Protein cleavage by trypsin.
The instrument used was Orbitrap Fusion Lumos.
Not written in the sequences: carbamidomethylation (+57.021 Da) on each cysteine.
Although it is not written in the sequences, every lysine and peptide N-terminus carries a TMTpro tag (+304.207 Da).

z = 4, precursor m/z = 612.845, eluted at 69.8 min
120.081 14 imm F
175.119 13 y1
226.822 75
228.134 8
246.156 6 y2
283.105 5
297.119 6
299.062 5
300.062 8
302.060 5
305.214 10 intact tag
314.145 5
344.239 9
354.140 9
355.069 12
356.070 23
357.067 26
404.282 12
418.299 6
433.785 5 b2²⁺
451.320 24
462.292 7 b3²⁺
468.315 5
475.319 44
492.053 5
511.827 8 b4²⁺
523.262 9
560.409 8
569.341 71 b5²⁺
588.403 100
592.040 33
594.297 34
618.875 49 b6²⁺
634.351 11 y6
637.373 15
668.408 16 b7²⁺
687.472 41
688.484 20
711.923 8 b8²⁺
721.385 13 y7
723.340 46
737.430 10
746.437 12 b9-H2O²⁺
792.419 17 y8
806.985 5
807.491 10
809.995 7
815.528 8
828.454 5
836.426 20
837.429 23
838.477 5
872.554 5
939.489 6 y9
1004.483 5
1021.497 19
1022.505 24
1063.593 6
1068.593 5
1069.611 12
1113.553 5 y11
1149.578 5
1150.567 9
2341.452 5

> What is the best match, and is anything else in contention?
EKGVDVVSSFASSSTLAR [near certain]
Likely co-fragmented peptide: VALVQGQLEAYNAR (3+), giving 475.319: b2; 523.262: y4; 588.403: b3; 594.297: y5; 687.472: b4; 723.340: y6; 815.528: b5; 836.426: y7; 872.554: b6